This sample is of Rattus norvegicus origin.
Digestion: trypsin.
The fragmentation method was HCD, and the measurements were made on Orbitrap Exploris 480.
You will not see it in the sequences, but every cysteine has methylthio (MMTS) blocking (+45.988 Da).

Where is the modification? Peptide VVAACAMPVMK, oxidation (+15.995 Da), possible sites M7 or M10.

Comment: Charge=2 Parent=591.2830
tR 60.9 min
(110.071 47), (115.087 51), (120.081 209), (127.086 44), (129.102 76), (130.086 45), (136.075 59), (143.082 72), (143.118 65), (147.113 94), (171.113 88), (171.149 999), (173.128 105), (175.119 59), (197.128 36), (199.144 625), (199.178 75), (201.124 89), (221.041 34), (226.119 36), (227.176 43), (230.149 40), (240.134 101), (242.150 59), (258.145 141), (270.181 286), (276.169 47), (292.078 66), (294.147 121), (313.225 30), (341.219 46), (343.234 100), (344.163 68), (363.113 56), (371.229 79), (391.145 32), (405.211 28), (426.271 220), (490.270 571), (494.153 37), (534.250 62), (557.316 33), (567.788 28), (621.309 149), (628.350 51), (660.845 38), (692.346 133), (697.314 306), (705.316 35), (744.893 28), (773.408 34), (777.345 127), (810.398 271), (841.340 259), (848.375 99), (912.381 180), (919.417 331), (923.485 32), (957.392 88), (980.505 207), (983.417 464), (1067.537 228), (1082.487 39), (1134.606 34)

When tested against y2 at 294.147 and y4 at 490.270, the placement at M10 holds and the placement at M7 does not. The modification sits at M10, so the peptide is VVAACAMPVM(ox)K.

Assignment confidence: very strong
Explained peaks: 147.113: y1 | 294.147: y2 | 490.270: y4 | 621.309: y5 | 692.346: y6 | 841.340: y7 | 912.381: y8 | 983.417: y9 | 1082.487: y10 | 199.144: b2 | 270.181: b3 | 341.219: b4 | 129.102: y1-H2O | 130.086: y1-NH3 | 230.149: y2-CH4SO | 426.271: y4-CH4SO | 557.316: y5-CH4SO | 628.350: y6-CH4SO | 777.345: y7-CH4SO | 919.417: y9-CH4SO | 171.149: a2 | 313.225: a4 | 115.087: internal-AA-CO | 143.082: internal-AA | 143.118: internal-VA-CO | 171.113: internal-VA | 197.128: internal-PV | 221.041: internal-AC | 242.150: internal-VAA | 292.078: internal-AAC | 344.163: internal-PVM(ox) | 363.113: internal-AACA | 391.145: internal-VAAC